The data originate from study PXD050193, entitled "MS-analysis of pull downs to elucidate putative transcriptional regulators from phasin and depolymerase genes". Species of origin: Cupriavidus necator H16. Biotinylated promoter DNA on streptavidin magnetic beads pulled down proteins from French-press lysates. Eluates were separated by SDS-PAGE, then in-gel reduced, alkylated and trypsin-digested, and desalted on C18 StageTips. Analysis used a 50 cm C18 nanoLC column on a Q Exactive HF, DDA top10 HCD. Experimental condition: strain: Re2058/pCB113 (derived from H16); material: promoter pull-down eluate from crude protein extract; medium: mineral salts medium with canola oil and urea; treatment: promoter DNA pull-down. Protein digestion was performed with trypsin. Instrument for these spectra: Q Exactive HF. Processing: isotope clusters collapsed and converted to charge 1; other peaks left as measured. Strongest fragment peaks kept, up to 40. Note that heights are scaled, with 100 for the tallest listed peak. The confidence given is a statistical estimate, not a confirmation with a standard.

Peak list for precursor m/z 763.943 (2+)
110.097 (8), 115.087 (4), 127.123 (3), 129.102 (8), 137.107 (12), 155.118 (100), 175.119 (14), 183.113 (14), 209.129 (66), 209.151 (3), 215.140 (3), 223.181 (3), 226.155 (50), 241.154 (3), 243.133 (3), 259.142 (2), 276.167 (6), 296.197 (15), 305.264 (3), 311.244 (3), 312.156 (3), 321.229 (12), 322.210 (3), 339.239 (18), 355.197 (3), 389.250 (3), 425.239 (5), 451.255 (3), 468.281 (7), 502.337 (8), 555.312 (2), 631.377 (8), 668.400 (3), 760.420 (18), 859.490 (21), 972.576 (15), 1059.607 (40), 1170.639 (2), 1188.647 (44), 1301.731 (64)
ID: (+26.02)-AKLESLVEELITR
How sure: 0.80
Lower-ranked matches: none of these (0.20)
Peak labels: 175.119 (y1), 276.167 (y2), 389.250 (y3), 502.337 (y4), 631.377 (y5), 760.420 (y6), 859.490 (y7), 972.576 (y8), 1059.607 (y9), 1188.647 (y10), 1301.731 (y11), 226.155 (b2), 339.239 (b3), 468.281 (b4), 555.312 (b5), 668.400 (b6), 259.142 (y2-NH3), 1170.639 (y10-H2O), 209.129 (b2-NH3), 321.229 (b3-H2O), 322.210 (b3-NH3), 451.255 (b4-NH3), 311.244 (a3), 215.140 (int(IT)), 243.133 (int(LE))